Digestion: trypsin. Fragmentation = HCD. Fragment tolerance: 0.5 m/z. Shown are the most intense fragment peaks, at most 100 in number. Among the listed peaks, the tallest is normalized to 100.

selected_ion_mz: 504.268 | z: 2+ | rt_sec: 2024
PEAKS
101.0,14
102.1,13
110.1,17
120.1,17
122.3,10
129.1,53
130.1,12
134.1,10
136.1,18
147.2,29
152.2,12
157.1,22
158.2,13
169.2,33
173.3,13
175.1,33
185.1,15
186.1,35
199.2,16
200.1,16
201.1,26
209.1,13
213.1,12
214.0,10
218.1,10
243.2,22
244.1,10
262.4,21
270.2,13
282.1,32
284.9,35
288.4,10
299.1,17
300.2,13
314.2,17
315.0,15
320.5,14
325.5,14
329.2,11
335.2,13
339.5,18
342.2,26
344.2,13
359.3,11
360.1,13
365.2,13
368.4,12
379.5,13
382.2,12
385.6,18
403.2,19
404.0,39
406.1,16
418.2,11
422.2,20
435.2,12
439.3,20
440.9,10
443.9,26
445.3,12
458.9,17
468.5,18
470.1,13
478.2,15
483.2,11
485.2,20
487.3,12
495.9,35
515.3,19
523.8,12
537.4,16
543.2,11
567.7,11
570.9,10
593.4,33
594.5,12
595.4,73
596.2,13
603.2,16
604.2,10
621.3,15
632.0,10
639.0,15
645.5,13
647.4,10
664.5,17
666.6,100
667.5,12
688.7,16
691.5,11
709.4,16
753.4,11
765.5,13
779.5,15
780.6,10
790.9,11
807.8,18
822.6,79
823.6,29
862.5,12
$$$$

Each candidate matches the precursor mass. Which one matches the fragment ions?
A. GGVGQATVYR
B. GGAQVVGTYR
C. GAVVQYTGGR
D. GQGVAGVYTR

Answer: D

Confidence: 0.99
Fragment ions: 666.6: y6, 822.6: y8, 595.4: y5, 186.1: b2, 169.2: b2-NH3, 175.1: y1, 823.6: y8 13C, 342.2: b4, 243.2: b3, 439.3: y3, 136.1: imm(Y), 314.2: a4, 596.2: y5 13C, 765.5: y7, 667.5: y6 13C